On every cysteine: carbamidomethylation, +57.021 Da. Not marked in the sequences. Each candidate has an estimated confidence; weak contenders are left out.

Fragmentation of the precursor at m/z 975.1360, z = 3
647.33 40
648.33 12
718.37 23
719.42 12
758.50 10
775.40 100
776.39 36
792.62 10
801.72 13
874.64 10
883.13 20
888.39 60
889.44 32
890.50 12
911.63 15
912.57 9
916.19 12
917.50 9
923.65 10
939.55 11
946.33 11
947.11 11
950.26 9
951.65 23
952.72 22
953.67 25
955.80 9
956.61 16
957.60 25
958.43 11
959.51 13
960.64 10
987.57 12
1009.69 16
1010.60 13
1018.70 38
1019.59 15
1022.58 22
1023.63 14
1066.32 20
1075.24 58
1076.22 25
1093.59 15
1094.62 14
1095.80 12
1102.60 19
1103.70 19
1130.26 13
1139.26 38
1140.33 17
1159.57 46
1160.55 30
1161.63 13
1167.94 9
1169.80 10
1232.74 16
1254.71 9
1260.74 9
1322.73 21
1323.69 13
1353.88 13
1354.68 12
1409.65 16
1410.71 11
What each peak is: 647.33 -> y6; 718.37 -> y7 +A; 775.40 -> y8 +G; 888.39 -> y9 +L; 987.57 -> y10 +V; 1102.60 -> y11 +D; 1159.57 -> y12 +G; 1322.73 -> y13 +Y; 1409.65 -> y14 +S; 916.19 -> y18 2+; 951.65 -> y19 2+ +A; 1022.58 -> b10; 1093.59 -> b11 +A; 883.13 -> b17 2+; 911.63 -> b18 2+ +G; 1018.70 -> b20 2+ +DV; 1075.24 -> b21 2+ +L; 1139.26 -> b23 2+ +GA; 1260.74 -> b26 2+ +GEG; 1353.88 -> b27 2+ +W; 1009.69 -> b20-H2O 2+; 648.33 -> y6 isotope; 719.42 -> y7 isotope; 776.39 -> y8 isotope; 889.44 -> y9 isotope; 1023.63 -> b10 isotope; 1160.55 -> y12 isotope; 1323.69 -> y13 isotope; 1410.71 -> y14 isotope
Possible identities:
1) IGLGNFHALVACGGFSYGDVLGAGEGWAK	very strong, 99%
Modifications: only the fixed ones | Calculated mass: 2922.4123 Da | Mass error: -8.9 ppm | Matched intensity: 62% | Bond coverage: 13 of 28 | Measured neutral mass: 2922.386 Da

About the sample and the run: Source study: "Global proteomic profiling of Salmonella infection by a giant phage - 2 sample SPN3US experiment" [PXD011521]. Proteins were digested with trypsin. Tandem mass spectra were obtained on LTQ Orbitrap Velos. Fragment tolerance: 0.5 m/z.